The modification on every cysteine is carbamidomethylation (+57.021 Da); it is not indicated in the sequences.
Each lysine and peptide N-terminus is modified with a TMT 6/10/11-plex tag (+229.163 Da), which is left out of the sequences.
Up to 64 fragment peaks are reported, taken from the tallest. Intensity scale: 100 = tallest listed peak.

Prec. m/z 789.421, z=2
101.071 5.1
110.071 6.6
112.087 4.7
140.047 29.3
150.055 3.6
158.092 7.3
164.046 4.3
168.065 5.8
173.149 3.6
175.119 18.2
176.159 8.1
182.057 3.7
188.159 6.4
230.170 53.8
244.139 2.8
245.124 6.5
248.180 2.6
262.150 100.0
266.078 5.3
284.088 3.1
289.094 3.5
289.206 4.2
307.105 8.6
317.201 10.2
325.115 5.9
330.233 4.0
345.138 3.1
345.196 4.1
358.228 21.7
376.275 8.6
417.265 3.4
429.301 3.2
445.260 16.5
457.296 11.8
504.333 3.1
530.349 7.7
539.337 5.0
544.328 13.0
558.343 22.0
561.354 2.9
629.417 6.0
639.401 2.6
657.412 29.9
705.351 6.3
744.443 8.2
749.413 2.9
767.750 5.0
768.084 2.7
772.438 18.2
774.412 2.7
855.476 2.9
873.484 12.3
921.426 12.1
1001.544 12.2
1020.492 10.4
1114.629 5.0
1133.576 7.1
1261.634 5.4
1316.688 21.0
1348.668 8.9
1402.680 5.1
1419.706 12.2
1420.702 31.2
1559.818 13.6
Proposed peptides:
  SQLVSEQLSDSR - 99%
Modifications: only the fixed ones; Chemical formula: C62[13C]4H113N18[15N]O25; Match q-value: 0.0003; Source protein: Histone deacetylase complex subunit SAP130 C-terminal domain-containing protein (NEMVEDRAFT_v1g223286, A7T788); Residues whose order the peaks leave open: S9-D10
Peaks accounted for: 101.07: Imm-Q, 112.09: Imm-R-NH3, 158.09: y1-NH3, 175.12: y1, 230.17: whole tag, 244.14: y2-H2O, 245.12: y2-NH3, 262.15: y2, 289.21: a1, 317.20: b1, 345.14: internal-SEQ, 417.27: a2, 445.26: b2, 530.35: a3, 558.34: b3, 629.42: a4, 639.40: b4-H2O, 657.41: b4, 705.35: y6, 744.44: b5, 855.48: b6-H2O, 873.48: b6, 921.43: y8, 1001.54: b7, 1020.49: y9, 1114.63: b8, 1133.58: y10, 1261.63: y11, 1316.69: b10

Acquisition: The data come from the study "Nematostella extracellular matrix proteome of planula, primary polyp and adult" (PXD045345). organism=Nematostella vectensis. Recorded for this sample: material: decellularized mesoglea (extracellular matrix). Protease for the digest: trypsin. Note that the instrument was Q Exactive.